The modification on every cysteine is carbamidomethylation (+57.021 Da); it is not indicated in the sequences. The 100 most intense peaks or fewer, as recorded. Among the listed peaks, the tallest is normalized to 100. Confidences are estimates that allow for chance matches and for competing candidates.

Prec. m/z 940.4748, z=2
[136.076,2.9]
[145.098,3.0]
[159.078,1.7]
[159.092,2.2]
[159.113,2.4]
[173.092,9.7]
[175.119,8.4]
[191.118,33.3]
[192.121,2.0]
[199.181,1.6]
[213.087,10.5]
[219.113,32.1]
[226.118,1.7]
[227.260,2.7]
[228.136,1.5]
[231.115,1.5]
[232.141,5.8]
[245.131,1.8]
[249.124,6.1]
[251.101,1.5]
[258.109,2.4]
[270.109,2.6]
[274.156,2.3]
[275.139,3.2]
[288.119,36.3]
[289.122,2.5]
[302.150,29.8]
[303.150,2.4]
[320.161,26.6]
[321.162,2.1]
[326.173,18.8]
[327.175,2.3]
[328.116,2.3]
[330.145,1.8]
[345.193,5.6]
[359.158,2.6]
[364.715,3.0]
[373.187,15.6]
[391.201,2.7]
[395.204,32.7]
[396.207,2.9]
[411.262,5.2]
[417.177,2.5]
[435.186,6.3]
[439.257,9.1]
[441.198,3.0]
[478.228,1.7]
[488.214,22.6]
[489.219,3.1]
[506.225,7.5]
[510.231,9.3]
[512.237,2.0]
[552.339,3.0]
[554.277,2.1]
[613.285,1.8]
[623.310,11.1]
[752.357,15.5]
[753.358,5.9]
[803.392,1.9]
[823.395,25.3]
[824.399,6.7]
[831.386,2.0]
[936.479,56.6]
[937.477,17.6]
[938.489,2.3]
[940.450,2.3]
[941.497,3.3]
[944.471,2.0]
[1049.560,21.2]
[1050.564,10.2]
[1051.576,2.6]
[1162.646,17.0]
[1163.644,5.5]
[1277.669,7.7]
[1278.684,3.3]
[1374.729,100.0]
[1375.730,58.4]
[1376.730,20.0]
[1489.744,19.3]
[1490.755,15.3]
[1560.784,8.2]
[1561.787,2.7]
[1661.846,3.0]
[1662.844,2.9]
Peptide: AFTADPDLILAELDYGR [0.99]
Modifications: none; Calculated monoisotopic mass: 1878.9363 Da; Share of listed intensity explained: 93%; Protein match: Transcriptional regulator, MarR family (Pden_2601, A1B594); Measured neutral mass: 1878.935 Da
Annotated peaks: y12 (1374.729); y12 M+1 (1375.730); y8 (936.479); int. TAD (288.119); a2 (191.118); y3 (395.204); b2 (219.113); b3-H2O (302.150); b3 (320.161); y7 (823.395); b5-H2O (488.214); y9 (1049.560); y12 M+2 (1376.730); y13 (1489.744); int. PDL (326.173); y8 M+1 (937.477); y10 (1162.646); b4-H2O (373.187); y6 (752.357); y13 M+1 (1490.755); y5 (623.310); int. DP (213.087); y9 M+1 (1050.564); int. TA (173.092); y4 (510.231); int. PDLI (439.257); y1 (175.119); y14 (1560.784); y11 (1277.669); b5 (506.225); y7 M+1 (824.399); int. FTAD (435.186); int. FT (249.124); y6 M+1 (753.358); y2 (232.141); y10 M+1 (1163.644); b5-H2O M+1 (489.219); int. TA-CO (145.098); int. PDLIL (552.339); int. DPDL (441.198); y15 (1661.846); immonium Y (136.076); y3 M+1 (396.207); y15 M+1 (1662.844); y14 M+1 (1561.787); b4 (391.201); y9 M+2 (1051.576); int. TAD-H2O (270.109); int. TAD M+1 (289.122); b3-H2O M+1 (303.150); int. PDL M+1 (327.175); int. DPD (328.116); b3 M+1 (321.162); a2 M+1 (192.121); b8 (831.386); b9 (944.471); a8 (803.392); a5 (478.228); int. FT-H2O (231.115)

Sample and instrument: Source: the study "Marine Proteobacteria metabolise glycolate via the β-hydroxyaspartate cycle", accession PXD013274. The sample comes from Paracoccus denitrificans PD1222. The sample: strain: PD1222; material: cells; time: mid-exponential phase; extract: SDS lysate, tryptic peptides (SP3). Digested with trypsin. MS used: Q Exactive.